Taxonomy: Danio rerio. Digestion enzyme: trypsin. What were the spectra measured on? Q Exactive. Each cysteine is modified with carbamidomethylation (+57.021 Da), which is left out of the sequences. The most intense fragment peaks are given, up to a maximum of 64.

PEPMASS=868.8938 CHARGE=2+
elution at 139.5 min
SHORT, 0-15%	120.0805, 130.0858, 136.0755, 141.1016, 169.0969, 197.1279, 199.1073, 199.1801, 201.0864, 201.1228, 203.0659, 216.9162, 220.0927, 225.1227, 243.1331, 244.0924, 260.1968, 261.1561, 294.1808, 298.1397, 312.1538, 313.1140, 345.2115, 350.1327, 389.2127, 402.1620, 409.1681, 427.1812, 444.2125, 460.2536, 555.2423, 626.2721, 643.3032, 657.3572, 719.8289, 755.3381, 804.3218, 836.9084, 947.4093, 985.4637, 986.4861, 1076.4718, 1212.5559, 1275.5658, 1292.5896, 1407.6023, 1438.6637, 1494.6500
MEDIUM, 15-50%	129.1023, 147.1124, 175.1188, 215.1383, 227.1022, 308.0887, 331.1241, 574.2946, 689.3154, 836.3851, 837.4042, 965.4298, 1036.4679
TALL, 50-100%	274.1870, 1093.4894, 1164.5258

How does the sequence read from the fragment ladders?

Taking the precursor at m/z 868.8938 with its charge of 2+, we get a neutral mass of 1735.773 Da.

From the C-terminus, the y series, with water plus one proton (19.018) as its origin:
y1 175.1188: +156.1010 = R
y2 274.1870: +99.0682 = V
y3 389.2127: +115.0257 = D
y4 460.2536: +71.0409 = A
y5 574.2946: +114.0410 = N
y6 689.3154: +115.0208 = D
y7 836.3851: +147.0697 = F
y8 965.4298: +129.0447 = E
y9 1036.4679: +71.0381 = A
y10 1093.4894: +57.0215 = G
y11 1164.5258: +71.0364 = A
y12 1292.5896: +128.0638 = Q
y13 1407.6023: +115.0127 = D
y14 1494.6500: +87.0477 = S
Delta (MH+ - last y): 242.13 = a gap that could be E + L/I, or K + N

Putting the steps together: (242.13 Da)SDQAGAEFDNADVR. This is not a full sequence.

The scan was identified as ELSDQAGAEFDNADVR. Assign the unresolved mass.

242.13: EL, 242.127 by calculation
Calculated mass 1735.765 Da; observed 1735.773 Da.

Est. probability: 0.99
Ions assigned:
y10 1093.4894
y2 274.1870
y11 1164.5258
y7 836.3851
y8 965.4298
a2 215.1383
y5 574.2946
y1 175.1188
y9 1036.4679
y6 689.3154
internal-SDQ 331.1241
b6-H2O 626.2721
internal-SD 203.0659
internal-DQ 244.0924
y13 1407.6023
y12 1292.5896
y14 1494.6500
b2 243.1331
b2-H2O 225.1227
internal-LS 201.1228
internal-SDQ-H2O 313.1140
b4-H2O 427.1812
y12-NH3 1275.5658
b3-H2O 312.1538
internal-SDQA 402.1620
y3 389.2127
b5-H2O 555.2423
y4 460.2536
immonium F 120.0805
y8-H2O 947.4093
y10-NH3 1076.4718
internal-AE 201.0864